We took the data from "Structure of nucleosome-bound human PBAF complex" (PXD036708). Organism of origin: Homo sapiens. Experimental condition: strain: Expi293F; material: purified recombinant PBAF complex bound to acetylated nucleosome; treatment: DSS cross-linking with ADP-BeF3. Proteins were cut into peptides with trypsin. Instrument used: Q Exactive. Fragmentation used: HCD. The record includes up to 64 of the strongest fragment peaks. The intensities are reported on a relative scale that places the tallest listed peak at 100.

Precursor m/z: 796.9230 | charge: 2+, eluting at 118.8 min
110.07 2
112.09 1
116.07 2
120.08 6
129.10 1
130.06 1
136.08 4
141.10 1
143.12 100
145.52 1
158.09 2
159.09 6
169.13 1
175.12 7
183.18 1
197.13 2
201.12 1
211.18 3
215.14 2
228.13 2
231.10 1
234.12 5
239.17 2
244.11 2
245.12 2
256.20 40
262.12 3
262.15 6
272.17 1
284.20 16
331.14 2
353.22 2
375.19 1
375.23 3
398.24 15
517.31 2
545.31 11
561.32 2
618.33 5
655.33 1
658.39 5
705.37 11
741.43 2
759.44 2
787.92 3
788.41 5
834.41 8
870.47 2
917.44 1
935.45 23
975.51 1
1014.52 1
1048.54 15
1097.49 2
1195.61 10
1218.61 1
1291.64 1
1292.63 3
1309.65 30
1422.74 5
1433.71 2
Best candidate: [Carbamidomethyl]-ILNFLTESGWISR (moderate, 75%); alternatively other (very low, 25%)
Observed mass: 1591.831 Da
Annotation:
a1+ 143.12
a2+ 256.20
y11+ 1309.65
y8+ 935.45
b2+ 284.20
y9+ 1048.54
b3+ 398.24
y6+ 705.37
b4+ 545.31
y10+ 1195.61
y7+ 834.41
y1+ 175.12
y2+ 262.15
imm(F) 120.08
imm(W) 159.09
y5+ 618.33
y12+ 1422.74
parent-NH3++ 788.41
b5+ 658.39
internal NF-CO 234.12
y3+ 375.23
parent-H2O++ 787.92
y11-NH3+ 1292.63
internal NF 262.12
internal LN 228.13
internal SGW 331.14
y4+ 561.32
b7-H2O+ 870.47
b6+ 759.44
y2-NH3+ 245.12
y1-NH3+ 158.09
a4+ 517.31
internal LT 215.14
internal GW 244.11
b6-H2O+ 741.43
internal LT-H2O 197.13
b8+ 975.51
y11-H2O+ 1291.64
imm(R-NH3) 112.09
internal IS 201.12
y8-H2O+ 917.44
internal TE 231.10
b9-H2O+ 1014.52
b10+ 1218.61
y11++ 655.33